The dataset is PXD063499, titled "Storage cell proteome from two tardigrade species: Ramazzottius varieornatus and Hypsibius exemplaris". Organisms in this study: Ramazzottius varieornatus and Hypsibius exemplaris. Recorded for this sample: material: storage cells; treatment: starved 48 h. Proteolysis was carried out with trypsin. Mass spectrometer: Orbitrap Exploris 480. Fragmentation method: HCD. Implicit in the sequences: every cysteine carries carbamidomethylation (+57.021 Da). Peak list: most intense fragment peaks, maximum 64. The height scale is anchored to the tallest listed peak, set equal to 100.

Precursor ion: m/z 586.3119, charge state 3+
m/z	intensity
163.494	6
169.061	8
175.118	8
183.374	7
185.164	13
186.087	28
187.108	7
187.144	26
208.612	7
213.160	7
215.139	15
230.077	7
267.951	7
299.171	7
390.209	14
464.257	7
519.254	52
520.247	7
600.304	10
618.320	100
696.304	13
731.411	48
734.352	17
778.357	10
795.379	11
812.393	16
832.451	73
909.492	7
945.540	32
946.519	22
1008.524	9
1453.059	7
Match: ANLNDGAGVITLVEQSR
Confidence in the match: very high
Modifications: none; Formula: C73H125N23O27; Share of listed intensity explained: 80%; Source protein: Uncharacterized protein (RvY_13315-1, A0A1D1VMF1); Location: 176-192; Neutral mass: 1755.914 Da; Order taken from the database: A1-N2, N4-V9, Q15-S16
Labelled peaks:
163.494	6	none
169.061	8	b2-NH3
175.118	8	y1
183.374	7	none
185.164	13	VI-CO internal
186.087	28	b2
187.108	7	none
187.144	26	IT-CO internal
208.612	7	none
213.160	7	VI internal
215.139	15	IT internal
230.077	7	ND internal
267.951	7	none
299.171	7	b3
390.209	14	y3
464.257	7	none
519.254	52	y4
520.247	7	none
600.304	10	y5-H2O
618.320	100	y5
696.304	13	b8-NH3
731.411	48	y6
734.352	17	none
778.357	10	none
795.379	11	none
812.393	16	b9
832.451	73	y7
909.492	7	none
945.540	32	y8
946.519	22	none
1008.524	9	b11-H2O
1453.059	7	none